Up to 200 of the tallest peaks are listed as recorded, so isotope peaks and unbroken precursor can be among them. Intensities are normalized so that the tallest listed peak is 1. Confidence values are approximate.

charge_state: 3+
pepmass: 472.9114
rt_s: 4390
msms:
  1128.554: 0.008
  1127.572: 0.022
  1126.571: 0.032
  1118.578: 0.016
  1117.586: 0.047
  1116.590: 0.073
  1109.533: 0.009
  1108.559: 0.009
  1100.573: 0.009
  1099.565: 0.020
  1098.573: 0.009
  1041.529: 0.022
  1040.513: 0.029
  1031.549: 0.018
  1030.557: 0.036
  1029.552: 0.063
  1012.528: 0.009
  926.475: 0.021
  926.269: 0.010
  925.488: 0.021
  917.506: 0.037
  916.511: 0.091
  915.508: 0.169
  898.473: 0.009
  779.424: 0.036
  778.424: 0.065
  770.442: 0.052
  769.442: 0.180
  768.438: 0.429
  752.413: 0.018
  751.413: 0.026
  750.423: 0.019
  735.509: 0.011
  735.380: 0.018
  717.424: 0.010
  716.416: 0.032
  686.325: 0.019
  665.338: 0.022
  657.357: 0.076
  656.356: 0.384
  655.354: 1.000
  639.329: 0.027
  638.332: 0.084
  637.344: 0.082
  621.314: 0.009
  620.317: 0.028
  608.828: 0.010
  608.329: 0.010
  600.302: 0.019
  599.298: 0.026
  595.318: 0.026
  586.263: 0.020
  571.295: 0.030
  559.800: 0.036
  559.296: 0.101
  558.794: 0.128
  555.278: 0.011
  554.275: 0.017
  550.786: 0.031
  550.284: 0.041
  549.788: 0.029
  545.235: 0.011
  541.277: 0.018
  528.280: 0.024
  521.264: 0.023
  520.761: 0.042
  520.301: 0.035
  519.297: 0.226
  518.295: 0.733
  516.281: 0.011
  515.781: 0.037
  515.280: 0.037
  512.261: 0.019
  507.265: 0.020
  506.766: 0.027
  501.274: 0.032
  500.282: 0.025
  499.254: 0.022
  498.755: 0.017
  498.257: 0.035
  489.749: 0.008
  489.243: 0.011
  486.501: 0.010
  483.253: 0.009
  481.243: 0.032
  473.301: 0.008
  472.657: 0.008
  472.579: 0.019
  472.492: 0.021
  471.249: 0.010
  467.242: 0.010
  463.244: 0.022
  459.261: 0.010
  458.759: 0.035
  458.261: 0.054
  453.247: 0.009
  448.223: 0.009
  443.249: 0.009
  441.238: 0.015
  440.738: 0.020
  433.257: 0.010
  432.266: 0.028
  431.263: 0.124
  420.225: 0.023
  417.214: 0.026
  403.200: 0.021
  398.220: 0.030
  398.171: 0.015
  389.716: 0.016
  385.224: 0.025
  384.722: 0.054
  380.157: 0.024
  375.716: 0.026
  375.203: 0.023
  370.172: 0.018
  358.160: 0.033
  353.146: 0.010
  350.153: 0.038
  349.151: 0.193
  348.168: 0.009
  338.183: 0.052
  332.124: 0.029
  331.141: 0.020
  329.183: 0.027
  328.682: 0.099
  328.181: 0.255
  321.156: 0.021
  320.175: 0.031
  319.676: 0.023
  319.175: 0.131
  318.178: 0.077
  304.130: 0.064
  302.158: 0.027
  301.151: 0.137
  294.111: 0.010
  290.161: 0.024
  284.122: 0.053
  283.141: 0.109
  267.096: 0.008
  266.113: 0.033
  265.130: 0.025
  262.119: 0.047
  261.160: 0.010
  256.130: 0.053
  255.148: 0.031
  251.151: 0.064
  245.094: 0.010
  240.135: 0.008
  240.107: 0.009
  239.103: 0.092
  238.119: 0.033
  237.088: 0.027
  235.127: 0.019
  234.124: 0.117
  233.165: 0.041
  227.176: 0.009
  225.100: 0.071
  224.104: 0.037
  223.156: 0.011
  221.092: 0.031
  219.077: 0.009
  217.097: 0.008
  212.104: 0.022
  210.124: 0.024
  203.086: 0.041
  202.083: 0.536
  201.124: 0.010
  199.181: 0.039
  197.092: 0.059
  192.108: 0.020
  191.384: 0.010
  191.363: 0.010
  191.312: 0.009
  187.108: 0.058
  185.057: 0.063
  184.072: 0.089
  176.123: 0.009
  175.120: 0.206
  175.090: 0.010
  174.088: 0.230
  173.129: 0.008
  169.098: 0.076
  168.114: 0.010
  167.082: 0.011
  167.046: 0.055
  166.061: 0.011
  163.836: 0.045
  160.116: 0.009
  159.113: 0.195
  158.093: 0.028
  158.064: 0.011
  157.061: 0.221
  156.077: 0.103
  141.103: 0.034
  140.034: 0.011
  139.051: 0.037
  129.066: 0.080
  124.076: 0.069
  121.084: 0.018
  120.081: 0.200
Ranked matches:
#1 NSVSNFLHSLE(me)R, probability 90%
PTMs: methylation on E11 | Chemical formula: C61H97N19O20 | Theoretical neutral mass: 1415.7157 Da | Protein: Acetyl-CoA carboxylase 1 (ACACA, Q13085) | Position in protein: 646-657 | Neutral mass: 1415.712 Da | Residues the ladder does not order: N1-S2
Fragment annotation:
ion	m/z
y1	175.12
y2	318.18
y3	431.26
y4	518.30
y5	655.35
y5++	328.18
y6	768.44
y6++	384.72
y7	915.51
y7++	458.26
y8	1029.55
y8++	515.28
y9	1116.59
y9++	558.79
y10++	608.33
b2	202.08
b3	301.15
b10	1099.57
b10++	550.28
y1-NH3	158.09
y4-H2O	500.28
y4-NH3	501.27
y5-H2O	637.34
y5-NH3	638.33
y5-H2O++	319.18
y6-H2O	750.42
y6-NH3	751.41
y6-H2O++	375.72
y7-NH3	898.47
y8-NH3	1012.53
y8-NH3++	506.77
y9-H2O	1098.57
y9-H2O++	549.79
b2-H2O	184.07
b2-NH3	185.06
b3-H2O	283.14
b3-NH3	284.12
b4-H2O	370.17
b10-H2O++	541.28
a2	174.09
precursor-NH3+++	467.24
int. SV-CO	159.11
int. SV-H2O	169.10
int. SL-CO	173.13
int. SV	187.11
int. SL	201.12
int. LH-CO	223.16
int. HS	225.10
int. FL-CO	233.17
int. NF-CO	234.12
int. LH	251.15
int. FL	261.16
int. NF	262.12
int. LHS-H2O	320.18
int. SNF-H2O	331.14
int. LHS	338.18
int. SNF	349.15
int. NFL	375.20
int. FLH	398.22
int. VSNF	448.22
int. HSLE(me)	481.24
int. NFLH	512.26
Imm-F	120.08
Imm-F 13C	121.08
int. SV-CO 13C	160.12
a2 13C	175.09
y1 13C	176.12
b2 13C	203.09
int. NF-CO 13C	235.13
b3 13C	302.16
y5-H2O++ 13C	319.68
y5++ 13C	328.68
y5++ 13C2	329.18
int. SNF 13C	350.15
y6++ 13C	385.22
y3 13C	432.27
y7++ 13C	458.76
y7++ 13C2	459.26
y8-NH3++ 13C	507.27
y8++ 13C	515.78
y8++ 13C2	516.28
y4 13C	519.30
y4 13C2	520.30
b10++ 13C	550.79
y9++ 13C	559.30
y9++ 13C2	559.80
y10++ 13C	608.83
y5-NH3 13C	639.33
y5 13C	656.36
y5 13C2	657.36
y6-NH3 13C	752.41
y6 13C	769.44
y6 13C2	770.44
y7 13C	916.51
y7 13C2	917.51
y8 13C	1030.56
b10 13C	1100.57
y9 13C	1117.59

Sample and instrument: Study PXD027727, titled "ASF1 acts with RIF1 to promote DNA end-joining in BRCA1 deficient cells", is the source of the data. Source species: Homo sapiens. Sample conditions: strain: HEK293T; material: cells; genotype: SFB tag knock-in at endogenous RIF1 N-terminus; treatment: bait: SFB-RIF1; extract: soluble fraction, tandem affinity purification. Protease used: trypsin. Which instrument and fragmentation? Q Exactive HF and HCD.